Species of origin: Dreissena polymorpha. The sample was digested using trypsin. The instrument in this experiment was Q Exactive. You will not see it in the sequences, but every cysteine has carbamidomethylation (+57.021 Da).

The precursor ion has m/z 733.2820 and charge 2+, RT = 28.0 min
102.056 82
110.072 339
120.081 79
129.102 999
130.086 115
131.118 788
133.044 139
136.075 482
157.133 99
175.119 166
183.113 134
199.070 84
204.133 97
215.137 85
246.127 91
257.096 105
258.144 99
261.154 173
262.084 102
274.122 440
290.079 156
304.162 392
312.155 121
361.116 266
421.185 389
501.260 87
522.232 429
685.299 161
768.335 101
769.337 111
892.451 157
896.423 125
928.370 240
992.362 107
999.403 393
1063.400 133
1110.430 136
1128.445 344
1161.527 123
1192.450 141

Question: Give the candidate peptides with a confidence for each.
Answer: {"LCEACM[Oxidation]YTCGGK": 0.99}

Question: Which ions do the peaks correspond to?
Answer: 129.10 -> y1-H2O, 136.08 -> immonium Y, 274.12 -> b2, 522.23 -> y5, 999.40 -> y9-CH4SO, 421.19 -> y4, 1128.45 -> y10-CH4SO, 361.12 -> internal-CEA, 928.37 -> y8-CH4SO, 261.15 -> y3, 685.30 -> y6, 1192.45 -> y10, 133.04 -> immonium C(cam), 1063.40 -> y9, 130.09 -> y1-NH3, 992.36 -> y8, 768.34 -> y7-CH4SO, 204.13 -> y2, 246.13 -> a2, 102.06 -> immonium E

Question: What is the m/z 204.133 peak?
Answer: m/z 204.133 represents y2, namely the last 2 residues (GK), charge 1+.

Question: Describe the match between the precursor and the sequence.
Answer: theoretical_mz=733.2826; error=-0.8 ppm.

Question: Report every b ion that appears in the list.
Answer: b2.